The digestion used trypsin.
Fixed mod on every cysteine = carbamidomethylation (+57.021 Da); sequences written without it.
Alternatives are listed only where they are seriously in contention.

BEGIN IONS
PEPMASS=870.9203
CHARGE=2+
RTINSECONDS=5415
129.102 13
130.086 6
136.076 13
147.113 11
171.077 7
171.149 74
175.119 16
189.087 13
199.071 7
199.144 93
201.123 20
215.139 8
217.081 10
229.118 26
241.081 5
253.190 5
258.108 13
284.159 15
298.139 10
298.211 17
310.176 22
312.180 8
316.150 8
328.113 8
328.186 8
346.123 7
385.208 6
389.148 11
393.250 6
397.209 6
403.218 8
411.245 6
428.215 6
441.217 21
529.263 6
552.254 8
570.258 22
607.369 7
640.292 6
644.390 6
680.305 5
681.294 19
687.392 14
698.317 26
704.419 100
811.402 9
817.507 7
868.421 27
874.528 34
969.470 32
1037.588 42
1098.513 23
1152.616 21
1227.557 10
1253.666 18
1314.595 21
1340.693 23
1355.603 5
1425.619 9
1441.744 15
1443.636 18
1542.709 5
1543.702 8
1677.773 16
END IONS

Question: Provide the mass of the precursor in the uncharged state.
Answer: It comes to 1739.826 Da, via (m/z − 1.00728) × 2.

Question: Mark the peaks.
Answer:
y1 +K	147.113
y2 +Y	310.176
y3 +M	441.217
y4 +E	570.258
y5 +Q	698.317
y6 +I	811.402
y7 +G	868.421
y8 +T	969.470
y9 +E	1098.513
y10 +E	1227.557
y11 +S	1314.595
y12 +E	1443.636
y13 +V	1542.709
b2 +VV	199.144
b3 +V	298.211
y1-H2O	129.102
y1-NH3	130.086
y4-H2O	552.254
y5-H2O	680.305
y5-NH3	681.294
y12-H2O	1425.619
a2	171.149
internal ES-CO	189.087
internal ES-H2O	199.071
internal VE-CO	201.123
internal ES	217.081
internal VE	229.118
internal QE	258.108
internal VES-H2O	298.139
internal VES	316.150
internal ESE-H2O	328.113
internal VVE	328.186
internal ESE	346.123
internal QEM	389.148
internal GIQE	428.215
Y immonium	136.076
y13 iso1	1543.702

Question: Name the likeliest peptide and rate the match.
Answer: VVVESEETGIQEMYK
Conf.: 99%

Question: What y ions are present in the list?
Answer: y1, y2, y3, y4, y5, y6, y7, y8, y9, y10, y11, y12 and y13.

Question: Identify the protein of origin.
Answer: Glycine amidinotransferase (A0A3Q0KNU0), residues 354 to 368.

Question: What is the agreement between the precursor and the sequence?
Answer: Since the calculated m/z is 870.9217, the error works out to -1.6 ppm.